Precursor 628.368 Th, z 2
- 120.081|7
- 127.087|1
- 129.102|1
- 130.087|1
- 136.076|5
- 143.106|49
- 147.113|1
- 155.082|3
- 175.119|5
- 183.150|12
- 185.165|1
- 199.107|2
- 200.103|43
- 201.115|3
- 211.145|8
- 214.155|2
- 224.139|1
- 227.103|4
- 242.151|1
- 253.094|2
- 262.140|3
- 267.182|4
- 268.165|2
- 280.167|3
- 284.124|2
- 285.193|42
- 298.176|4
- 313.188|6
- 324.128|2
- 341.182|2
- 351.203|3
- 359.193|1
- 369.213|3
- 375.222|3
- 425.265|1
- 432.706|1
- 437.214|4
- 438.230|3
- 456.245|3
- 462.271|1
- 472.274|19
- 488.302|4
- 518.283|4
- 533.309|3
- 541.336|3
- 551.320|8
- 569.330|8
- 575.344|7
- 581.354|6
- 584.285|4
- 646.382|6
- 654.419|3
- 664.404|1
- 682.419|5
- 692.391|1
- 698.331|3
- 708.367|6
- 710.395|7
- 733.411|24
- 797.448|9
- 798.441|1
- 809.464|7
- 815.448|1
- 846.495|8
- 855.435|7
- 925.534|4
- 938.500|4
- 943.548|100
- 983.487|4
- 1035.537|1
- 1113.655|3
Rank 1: AAGIPLSASLLDK (0.99)
Mods: none
Share of listed intensity explained: 61%
From protein: Hydrolase, haloacid dehalogenase-like family (BruAb1_0511, Q57EN2)
Protein positions: 61-73
Explained peaks: 129.102 is y_1-18; 130.087 is y_1-17; 147.113 is y_1; 183.150 is int(IP-28); 200.103 is b_3; 211.145 is int(IP); 242.151 is int(AGI); 262.140 is y_2; 268.165 is int(GIP); 280.167 is int(PLS-18); 285.193 is a_4; 298.176 is int(PLS); 313.188 is b_4; 359.193 is int(LSAS); 369.213 is int(PLSA); 375.222 is y_3; 456.245 is int(PLSAS); 472.274 is y_9^2; 569.330 is int(PLSASL); 575.344 is y_5; 646.382 is y_6; 733.411 is y_7; 846.495 is y_8; 925.534 is y_9-18; 943.548 is y_9; 1113.655 is y_11
Apparently also in the isolation window: HDALFNTTQFGYIAER, 3+, precursor 628.31. Ions: 175.119 is y_1; 253.094 is b_2; 437.214 is b_4; 584.285 is b_5; 698.331 is b_6; 708.367 is y_6; 855.435 is y_7

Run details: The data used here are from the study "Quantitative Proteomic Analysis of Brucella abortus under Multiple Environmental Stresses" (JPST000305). The material is from Brucella abortus. Recorded for this sample: strain: 104-M; material: cells. Cleaved with trypsin. MS used: Q Exactive.